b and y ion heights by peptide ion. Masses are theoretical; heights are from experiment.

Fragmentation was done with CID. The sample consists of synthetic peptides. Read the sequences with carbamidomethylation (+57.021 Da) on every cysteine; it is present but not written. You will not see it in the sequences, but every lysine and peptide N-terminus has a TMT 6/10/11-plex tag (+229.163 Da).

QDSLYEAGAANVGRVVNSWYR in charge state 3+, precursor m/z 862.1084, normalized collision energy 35
peak(338.182, 0.010)[y2]  peak(358.229, 0.060)[b1]  peak(473.256, 0.280)[b2]  peak(524.262, 0.030)[y3]  peak(540.291, 0.020)[y8^2]  peak(560.288, 0.090)[b3]
peak(568.802, 0.020)[y9^2]  peak(611.294, 0.040)[y4]  peak(673.372, 0.220)[b4]  peak(710.876, 0.020)[y12^2]  peak(725.337, 0.110)[y5]  peak(746.394, 0.040)[y13^2]
peak(774.905, 0.040)[y14^2]  peak(810.424, 0.570)[y15^2]  peak(824.405, 0.100)[y6]  peak(831.426, 0.150)[b14^2]  peak(836.435, 0.190)[b5]  peak(874.945, 0.050)[y16^2]
peak(880.960, 0.050)[b15^2]  peak(923.473, 0.110)[y7]  peak(930.494, 0.120)[b16^2]  peak(956.477, 0.150)[y17^2]  peak(965.478, 0.240)[b6]  peak(987.516, 0.140)[b17^2]
peak(1013.019, 0.110)[y18^2]  peak(1031.032, 0.130)[b18^2]  peak(1036.515, 0.080)[b7]  peak(1056.535, 1.000)[y19^2]  peak(1079.574, 0.010)[y8]  peak(1093.536, 0.060)[b8]
peak(1114.048, 0.320)[y20^2]  peak(1124.071, 0.120)[b19^2]  peak(1136.596, 0.020)[y9]  peak(1164.573, 0.050)[b9]  peak(1205.603, 0.180)[b20^2]  peak(1235.611, 0.050)[b10]
peak(1349.653, 0.030)[b11]  peak(1448.722, 0.010)[b12]

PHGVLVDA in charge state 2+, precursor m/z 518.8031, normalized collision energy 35
peak(205.082, 0.040)[y2]  peak(304.150, 0.030)[y3]  peak(310.690, 0.140)[b4^2]  peak(367.232, 0.770)[b5^2]  peak(417.234, 0.630)[y4]  peak(464.282, 0.060)[b2]
peak(474.279, 1.000)[b7^2]  peak(573.324, 0.010)[y6]  peak(620.372, 0.190)[b4]  peak(733.456, 0.200)[b5]  peak(832.524, 0.090)[b6]

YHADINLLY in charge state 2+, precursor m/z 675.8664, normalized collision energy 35
peak(295.165, 0.010)[y2]  peak(415.224, 0.010)[b5^2]  peak(472.245, 0.280)[b6^2]  peak(528.787, 1.000)[b7^2]  peak(530.292, 0.020)[b2]  peak(585.329, 0.450)[b8^2]
peak(716.357, 0.010)[b4]  peak(829.441, 0.020)[b5]  peak(943.484, 0.020)[b6]  peak(1056.568, 0.030)[b7]